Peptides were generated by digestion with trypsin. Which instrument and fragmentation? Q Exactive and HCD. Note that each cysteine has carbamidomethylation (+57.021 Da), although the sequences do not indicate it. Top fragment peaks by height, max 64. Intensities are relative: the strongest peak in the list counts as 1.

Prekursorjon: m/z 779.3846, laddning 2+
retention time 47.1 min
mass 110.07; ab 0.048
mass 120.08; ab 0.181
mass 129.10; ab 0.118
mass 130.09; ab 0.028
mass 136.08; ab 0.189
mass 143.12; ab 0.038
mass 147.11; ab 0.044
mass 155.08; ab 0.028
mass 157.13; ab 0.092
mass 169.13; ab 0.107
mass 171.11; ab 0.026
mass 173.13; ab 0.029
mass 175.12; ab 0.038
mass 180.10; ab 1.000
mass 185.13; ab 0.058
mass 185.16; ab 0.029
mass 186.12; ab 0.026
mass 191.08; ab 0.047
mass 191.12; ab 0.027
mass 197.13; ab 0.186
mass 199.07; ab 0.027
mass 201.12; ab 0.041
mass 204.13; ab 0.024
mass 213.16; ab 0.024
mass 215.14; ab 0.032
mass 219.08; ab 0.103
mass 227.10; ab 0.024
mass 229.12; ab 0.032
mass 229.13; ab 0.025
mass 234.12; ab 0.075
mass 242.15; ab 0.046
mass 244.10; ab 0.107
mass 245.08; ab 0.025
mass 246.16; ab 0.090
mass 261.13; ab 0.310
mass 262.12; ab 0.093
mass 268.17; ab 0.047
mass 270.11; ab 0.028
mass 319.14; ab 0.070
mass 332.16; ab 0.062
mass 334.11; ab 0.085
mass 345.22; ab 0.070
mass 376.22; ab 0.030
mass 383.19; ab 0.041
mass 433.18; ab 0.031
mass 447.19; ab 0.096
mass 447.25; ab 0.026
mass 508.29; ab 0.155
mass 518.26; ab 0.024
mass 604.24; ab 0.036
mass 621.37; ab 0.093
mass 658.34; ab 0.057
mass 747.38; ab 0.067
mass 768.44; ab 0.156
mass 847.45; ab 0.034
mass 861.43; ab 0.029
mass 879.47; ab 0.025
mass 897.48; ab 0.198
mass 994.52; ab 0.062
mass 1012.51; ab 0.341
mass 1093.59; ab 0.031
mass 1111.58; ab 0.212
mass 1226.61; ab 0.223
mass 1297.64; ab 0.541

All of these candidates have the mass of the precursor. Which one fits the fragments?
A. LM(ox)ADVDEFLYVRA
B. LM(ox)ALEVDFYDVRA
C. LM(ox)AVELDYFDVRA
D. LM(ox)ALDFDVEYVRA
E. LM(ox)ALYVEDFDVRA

A, namely LM(ox)ADVDEFLYVRA. Series b and y, matched ions: 13 for A, 6 for B, 6 for C, 7 for D and 6 for E.

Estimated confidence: firm, 99%
What each peak is: 1297.64 [y11] | 1012.51 [y8] | 261.13 [b2] | 1226.61 [y10] | 1111.58 [y9] | 897.48 [y7] | 136.08 [Imm-Y] | 197.13 [b2-64] | 120.08 [Imm-F] | 768.44 [y6] | 508.29 [y4] | 219.08 [M(ox)A internal] | 447.19 [b4] | 621.37 [y5] | 246.16 [y2] | 334.11 [M(ox)AD internal] | 345.22 [y3] | 747.38 [p-64^2+] | 332.16 [b3] | 191.08 [M(ox)A-28 internal] | 268.17 [b3-64] | 383.19 [b4-64] | 433.18 [M(ox)ADV internal] | 229.13 [y2-17] | 879.47 [y7-18] | 245.08 [DE internal]